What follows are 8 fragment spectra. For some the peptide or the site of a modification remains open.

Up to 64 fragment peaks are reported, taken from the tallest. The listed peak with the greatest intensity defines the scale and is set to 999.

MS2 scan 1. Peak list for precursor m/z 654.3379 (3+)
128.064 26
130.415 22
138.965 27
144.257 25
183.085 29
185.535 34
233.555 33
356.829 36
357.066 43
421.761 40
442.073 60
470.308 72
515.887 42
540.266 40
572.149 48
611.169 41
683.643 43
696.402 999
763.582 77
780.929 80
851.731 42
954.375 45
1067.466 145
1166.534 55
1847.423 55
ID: EESGPPTSFIVVPEVVPR + a sodium ion in place of a proton (+21.982 Da) (site open) (0.40)
Observed mass: 1959.992 Da
Marked peaks: y4 = 470.308, y6 +PE = 696.402, b9 = 954.375, b10 +I = 1067.466, b11 +V = 1166.534

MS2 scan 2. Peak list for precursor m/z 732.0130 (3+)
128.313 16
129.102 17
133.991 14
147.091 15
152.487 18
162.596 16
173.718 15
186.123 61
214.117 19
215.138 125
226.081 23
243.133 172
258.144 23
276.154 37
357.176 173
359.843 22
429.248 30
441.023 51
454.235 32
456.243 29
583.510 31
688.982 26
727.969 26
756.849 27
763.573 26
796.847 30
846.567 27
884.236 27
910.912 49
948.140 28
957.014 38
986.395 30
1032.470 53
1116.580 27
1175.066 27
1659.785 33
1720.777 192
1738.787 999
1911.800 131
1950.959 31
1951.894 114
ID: IENVPEMPLVVSDSAEAVEK plus a calcium ion in place of two protons (+37.947 Da), site not determined (0.40)
Observed mass: 2193.017 Da
Marked peaks: y2 +EK = 276.154, y14++ = 756.849, y16 +PE = 1738.787, y18 +NV = 1951.894, b2 +IE = 243.133, b3 +N = 357.176, b4 +V = 456.243, y1-H2O = 129.102, y2-H2O = 258.144, y16-H2O = 1720.777, y17-NH3++ = 910.912, y19-NH3++ = 1032.470, a2 = 215.138, int. NV-CO = 186.123, int. NV = 214.117

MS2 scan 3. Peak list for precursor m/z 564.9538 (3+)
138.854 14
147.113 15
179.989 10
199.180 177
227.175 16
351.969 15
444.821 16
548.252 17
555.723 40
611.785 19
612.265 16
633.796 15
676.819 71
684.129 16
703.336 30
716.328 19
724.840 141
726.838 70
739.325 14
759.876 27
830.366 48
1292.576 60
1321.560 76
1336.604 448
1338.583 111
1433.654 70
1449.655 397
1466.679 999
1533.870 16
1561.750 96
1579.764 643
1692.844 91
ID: no reliable match
Observed mass: 1691.840 Da

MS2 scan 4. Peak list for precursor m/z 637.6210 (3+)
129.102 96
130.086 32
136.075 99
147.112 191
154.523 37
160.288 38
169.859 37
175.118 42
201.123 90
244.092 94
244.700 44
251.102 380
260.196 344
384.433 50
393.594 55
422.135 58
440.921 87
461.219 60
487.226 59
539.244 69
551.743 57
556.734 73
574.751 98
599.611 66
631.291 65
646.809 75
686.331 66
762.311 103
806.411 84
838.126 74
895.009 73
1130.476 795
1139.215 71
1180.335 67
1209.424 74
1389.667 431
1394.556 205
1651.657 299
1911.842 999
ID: DYQDPPPAPFIDGAELK plus a calcium ion in place of two protons (+37.947 Da), site not determined (0.40)
Observed mass: 1909.841 Da
Marked peaks: y1 +K = 147.112, y2 +L = 260.196, y12++ = 646.809, y13 +P = 1389.667, b12 = 1394.556, b15 +GAE = 1651.657, y1-H2O = 129.102, y1-NH3 = 130.086, y13-H2O++ = 686.331, a2 = 251.102, Imm-Y = 136.075

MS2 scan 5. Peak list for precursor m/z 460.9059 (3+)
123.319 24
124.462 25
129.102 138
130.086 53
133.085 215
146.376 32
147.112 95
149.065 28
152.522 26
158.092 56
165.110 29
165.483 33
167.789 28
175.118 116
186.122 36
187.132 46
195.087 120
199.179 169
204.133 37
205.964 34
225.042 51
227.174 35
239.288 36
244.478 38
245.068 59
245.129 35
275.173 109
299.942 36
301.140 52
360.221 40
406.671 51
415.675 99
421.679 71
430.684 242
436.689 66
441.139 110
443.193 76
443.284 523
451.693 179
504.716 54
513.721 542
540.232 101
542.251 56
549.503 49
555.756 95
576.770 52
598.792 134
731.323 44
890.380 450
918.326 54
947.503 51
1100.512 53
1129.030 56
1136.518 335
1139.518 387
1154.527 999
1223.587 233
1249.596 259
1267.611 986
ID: ILANVEETIGVGK with a calcium ion in place of two protons (+37.947 Da) (unlocalised) (0.90)
Observed mass: 1379.696 Da
Marked peaks: y1 +K = 147.112, y2 +G = 204.133, y4 +GV = 360.221, y10++ = 542.251, y11 +A = 1154.527, y12 +L = 1267.611, b2 +IL = 227.174, y1-H2O = 129.102, y1-NH3 = 130.086, y2-H2O = 186.122, y11-H2O = 1136.518, y12-H2O = 1249.596, b8-H2O = 890.380, a2 = 199.179

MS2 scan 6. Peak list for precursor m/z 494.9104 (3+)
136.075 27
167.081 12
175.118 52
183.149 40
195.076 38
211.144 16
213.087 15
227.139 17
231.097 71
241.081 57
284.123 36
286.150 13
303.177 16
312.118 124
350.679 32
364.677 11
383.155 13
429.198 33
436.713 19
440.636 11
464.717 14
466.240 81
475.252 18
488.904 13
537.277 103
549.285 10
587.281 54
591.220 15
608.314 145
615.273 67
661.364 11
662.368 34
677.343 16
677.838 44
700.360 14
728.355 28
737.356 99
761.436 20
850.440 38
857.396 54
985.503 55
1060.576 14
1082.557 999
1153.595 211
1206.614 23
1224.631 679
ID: EEAAPLIEAAYQR and a sodium ion in place of a proton (+21.982 Da), position not fixed by the fragments (0.90)
Observed mass: 1481.709 Da
Marked peaks: y1 +R = 175.118, y2 +Q = 303.177, y3 +Y = 466.240, y4 +A = 537.277, y5 +A = 608.314, y7++ +IE[Cation:Na] = 436.713, y8 +L = 985.503, y9 +P = 1082.557, y10 +A = 1153.595, y11 +A = 1224.631, y12++ +E = 677.343, y2-NH3 = 286.150, y11-H2O = 1206.614, b2-H2O = 241.081, b3-H2O = 312.118, b4-H2O = 383.155, b8-H2O = 857.396, a2 = 231.097, p-H2O+++ = 488.904, int. PL-CO = 183.149, int. PL = 211.144, int. PLIE[Cation:Na] = 475.252, Imm-Y = 136.075

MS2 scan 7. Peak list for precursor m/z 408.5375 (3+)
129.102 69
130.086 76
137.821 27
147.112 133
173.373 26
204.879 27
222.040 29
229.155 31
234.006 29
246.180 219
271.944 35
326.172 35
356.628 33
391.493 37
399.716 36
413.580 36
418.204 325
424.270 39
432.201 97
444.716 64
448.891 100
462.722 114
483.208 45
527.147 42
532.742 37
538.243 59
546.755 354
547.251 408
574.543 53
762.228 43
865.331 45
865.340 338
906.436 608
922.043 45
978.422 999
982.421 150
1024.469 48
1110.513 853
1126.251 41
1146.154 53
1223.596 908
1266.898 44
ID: no reliable match
Observed mass: 1222.591 Da

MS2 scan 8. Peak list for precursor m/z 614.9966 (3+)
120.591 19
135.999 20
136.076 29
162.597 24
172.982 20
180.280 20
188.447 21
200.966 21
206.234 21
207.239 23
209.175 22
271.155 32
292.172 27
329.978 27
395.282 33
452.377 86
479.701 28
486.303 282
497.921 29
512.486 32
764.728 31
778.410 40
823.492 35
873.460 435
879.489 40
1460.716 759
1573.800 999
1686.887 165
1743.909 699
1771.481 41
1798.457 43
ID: VGILLDFVWYEPLTR with a sodium ion in place of a proton (+21.982 Da); the site is not settled (0.90)
Observed mass: 1841.968 Da
Marked peaks: y4 = 486.303, y6 +YE = 778.410, y11 = 1460.716, y12 +L = 1573.800, y13 +I = 1686.887, y14 +G = 1743.909, b8 = 879.489, Imm-Y = 136.076

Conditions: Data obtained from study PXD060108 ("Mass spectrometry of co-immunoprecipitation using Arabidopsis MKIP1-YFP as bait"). Material from Arabidopsis thaliana was analysed. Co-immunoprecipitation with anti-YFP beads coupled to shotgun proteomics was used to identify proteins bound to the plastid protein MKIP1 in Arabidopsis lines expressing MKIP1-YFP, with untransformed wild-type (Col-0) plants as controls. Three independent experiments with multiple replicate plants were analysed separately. The peptides result from digestion with trypsin. For these measurements the instrument was Q Exactive. Multiply charged fragments may be listed at their singly charged m/z, since the data were charge-deconvoluted.